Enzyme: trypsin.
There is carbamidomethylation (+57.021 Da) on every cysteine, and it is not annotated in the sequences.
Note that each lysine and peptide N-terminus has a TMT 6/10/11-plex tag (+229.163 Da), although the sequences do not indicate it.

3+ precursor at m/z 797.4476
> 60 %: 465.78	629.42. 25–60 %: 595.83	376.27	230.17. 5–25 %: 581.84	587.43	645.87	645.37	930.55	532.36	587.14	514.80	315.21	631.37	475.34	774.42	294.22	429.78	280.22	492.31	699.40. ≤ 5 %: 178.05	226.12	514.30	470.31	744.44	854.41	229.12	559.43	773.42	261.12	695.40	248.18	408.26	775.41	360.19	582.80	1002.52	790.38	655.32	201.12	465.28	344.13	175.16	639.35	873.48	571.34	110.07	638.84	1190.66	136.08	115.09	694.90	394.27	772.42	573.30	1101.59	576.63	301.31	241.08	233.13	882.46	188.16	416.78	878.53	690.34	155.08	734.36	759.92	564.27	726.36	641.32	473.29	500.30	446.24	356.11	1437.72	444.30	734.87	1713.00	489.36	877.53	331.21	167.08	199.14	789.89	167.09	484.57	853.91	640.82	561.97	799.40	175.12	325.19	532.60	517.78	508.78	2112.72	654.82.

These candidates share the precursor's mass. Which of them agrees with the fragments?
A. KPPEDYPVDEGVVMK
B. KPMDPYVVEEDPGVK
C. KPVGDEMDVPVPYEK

Answer: B
For the b and y ions, the match counts are 3 for A, 19 for B and 3 for C.

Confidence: 0.99
Fragment assignments:
- y1, 376.27
- y2, 475.34
- y3, 532.36
- y4, 629.42
- y4++, 315.21
- y5, 744.44
- y6, 873.48
- y7, 1002.52
- y8, 1101.59
- b1, 587.43
- b1++, 294.22
- b3++, 408.26
- b4, 930.55
- b4++, 465.78
- b5++, 514.30
- b6, 1190.66
- b6++, 595.83
- b7++, 645.37
- b8++, 694.90
- a1, 559.43
- int PG, 155.08
- int VV, 199.14
- int VE-CO, 201.12
- int VE, 229.12
- int PY-CO, 233.13
- int PY, 261.12
- int PMD, 344.13
- int PYV, 360.19
- imm(Y), 136.08
- whole tag, 230.17
- b7++ isotope, 645.87
- b8++ isotope, 695.40